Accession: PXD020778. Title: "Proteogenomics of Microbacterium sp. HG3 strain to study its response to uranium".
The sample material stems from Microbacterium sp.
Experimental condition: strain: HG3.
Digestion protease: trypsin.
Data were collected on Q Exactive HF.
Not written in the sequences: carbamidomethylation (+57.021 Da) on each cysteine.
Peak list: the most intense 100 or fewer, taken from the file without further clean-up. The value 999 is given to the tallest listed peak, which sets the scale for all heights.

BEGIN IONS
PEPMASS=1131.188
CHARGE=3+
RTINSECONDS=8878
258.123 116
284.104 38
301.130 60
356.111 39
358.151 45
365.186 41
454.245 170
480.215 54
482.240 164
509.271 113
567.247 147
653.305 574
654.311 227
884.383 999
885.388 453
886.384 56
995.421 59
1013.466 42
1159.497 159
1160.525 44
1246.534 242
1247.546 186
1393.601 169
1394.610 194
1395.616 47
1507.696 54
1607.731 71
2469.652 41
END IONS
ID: (pyro)-QIAWNGLGYEEDPAGSLTLFSFQPGYSDSMK (confidence 90%)
Explained intensity: 92%
Backbone bonds with an ion: 10 of 30
Neutral mass: 3390.542 Da
Order taken from the database: Q1-W4, N5-G6, L7-L17, T18-L19, F22-Q23, P24-Y26, S29-K31
Identified fragments:
258.123	internal AW
301.130	internal WN
358.151	internal WNG
365.186	y3+
454.245	a4+
480.215	y4+
482.240	b4+
567.247	y5+
653.305	b6+
654.311	b6+ iso1
884.383	y8+
885.388	y8+ iso1
886.384	y8+ iso2
995.421	y9-NH3+
1159.497	y10+
1246.534	y11+
1247.546	y11+ iso1
1393.601	y12+
1394.610	y12+ iso1
1395.616	y12+ iso2
1607.731	y14+